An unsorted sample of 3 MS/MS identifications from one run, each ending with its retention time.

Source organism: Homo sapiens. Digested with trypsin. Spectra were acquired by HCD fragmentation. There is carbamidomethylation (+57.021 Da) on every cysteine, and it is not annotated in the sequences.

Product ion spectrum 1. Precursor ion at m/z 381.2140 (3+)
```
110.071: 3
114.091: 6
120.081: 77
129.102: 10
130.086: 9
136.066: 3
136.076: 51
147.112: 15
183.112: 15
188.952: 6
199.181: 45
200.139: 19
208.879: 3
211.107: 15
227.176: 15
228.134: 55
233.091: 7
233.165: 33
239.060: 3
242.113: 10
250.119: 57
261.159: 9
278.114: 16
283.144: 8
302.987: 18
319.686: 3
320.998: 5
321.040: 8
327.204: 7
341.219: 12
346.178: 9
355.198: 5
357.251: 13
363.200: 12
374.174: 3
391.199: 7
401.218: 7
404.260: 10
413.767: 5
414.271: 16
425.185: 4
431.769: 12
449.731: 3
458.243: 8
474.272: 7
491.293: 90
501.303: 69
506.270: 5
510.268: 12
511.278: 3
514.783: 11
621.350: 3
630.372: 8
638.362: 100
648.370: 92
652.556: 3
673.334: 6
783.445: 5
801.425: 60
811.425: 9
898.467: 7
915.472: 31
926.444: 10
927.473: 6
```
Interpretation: ILNYFSTRK (fairly confident)
Fragment assignments: 120.081 = immonium F, 129.102 = y1-H2O, 130.086 = y1-NH3, 136.076 = immonium Y, 147.112 = y1, 199.181 = a2, 200.139 = internal-LN-CO, 227.176 = b2, 228.134 = internal-LN, 250.119 = internal-NY-CO, 278.114 = internal-NY, 319.686 = y5^2, 341.219 = b3, 391.199 = internal-LNY, 401.218 = y6^2, 404.260 = y3, 425.185 = internal-NYF, 449.731 = y7-NH3^2, 458.243 = y7^2, 474.272 = y4-NH3, 491.293 = y4, 506.270 = y8-NH3^2, 514.783 = y8^2, 638.362 = y5, 801.425 = y6, 915.472 = y7
RT: 37.5 min

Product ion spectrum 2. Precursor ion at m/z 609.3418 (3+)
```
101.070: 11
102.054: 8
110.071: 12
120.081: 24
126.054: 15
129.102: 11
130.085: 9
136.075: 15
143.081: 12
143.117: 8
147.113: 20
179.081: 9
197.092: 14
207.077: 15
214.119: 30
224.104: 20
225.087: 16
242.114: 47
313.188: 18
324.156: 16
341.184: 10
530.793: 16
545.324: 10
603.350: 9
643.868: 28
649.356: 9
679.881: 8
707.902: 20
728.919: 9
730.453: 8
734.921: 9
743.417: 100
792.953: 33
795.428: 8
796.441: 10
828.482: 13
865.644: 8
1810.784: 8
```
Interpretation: (+42.01)-QAVAQILPFRDQNRK (confident)
Fragment assignments: 101.070 = immonium Q, 120.081 = immonium F, 129.102 = y1-H2O, 130.085 = y1-NH3, 143.081 = a1, 147.113 = y1, 214.119 = a2, 224.104 = b2-H2O, 225.087 = b2-NH3, 242.114 = b2, 313.188 = a3, 324.156 = b3-NH3, 341.184 = b3, 530.793 = y8^2, 545.324 = y4, 643.868 = y10^2, 707.902 = y11^2, 743.417 = y12^2, 792.953 = y13^2, 828.482 = y14^2
RT: 44.4 min

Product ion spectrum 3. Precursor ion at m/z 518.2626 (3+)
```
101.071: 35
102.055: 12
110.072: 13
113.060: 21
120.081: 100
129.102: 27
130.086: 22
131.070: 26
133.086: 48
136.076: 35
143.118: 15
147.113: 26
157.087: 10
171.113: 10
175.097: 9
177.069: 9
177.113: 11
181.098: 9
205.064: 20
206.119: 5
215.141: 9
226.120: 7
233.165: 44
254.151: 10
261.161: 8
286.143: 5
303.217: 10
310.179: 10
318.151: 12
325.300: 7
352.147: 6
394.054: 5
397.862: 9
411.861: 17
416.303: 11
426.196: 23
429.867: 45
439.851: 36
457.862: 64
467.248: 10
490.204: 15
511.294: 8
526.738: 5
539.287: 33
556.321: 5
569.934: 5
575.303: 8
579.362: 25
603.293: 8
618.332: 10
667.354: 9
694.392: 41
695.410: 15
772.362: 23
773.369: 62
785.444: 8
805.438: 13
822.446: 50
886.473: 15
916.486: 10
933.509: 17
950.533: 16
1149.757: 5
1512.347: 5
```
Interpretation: M(+15.99)GLDGLQQDYIRK (confident)
Fragment assignments: 101.071 = immonium Q, 129.102 = y1-H2O, 130.086 = y1-NH3, 136.076 = immonium Y, 147.113 = y1, 177.069 = a2, 205.064 = b2, 254.151 = b3-CH4SO, 286.143 = internal-GLD, 303.217 = y2, 318.151 = b3, 416.303 = y3, 467.248 = y7-NH3^2, 490.204 = b5, 539.287 = b6-CH4SO, 579.362 = y4, 603.293 = b6, 618.332 = y10^2, 694.392 = y5, 805.438 = y6-NH3, 822.446 = y6
RT: 36.2 min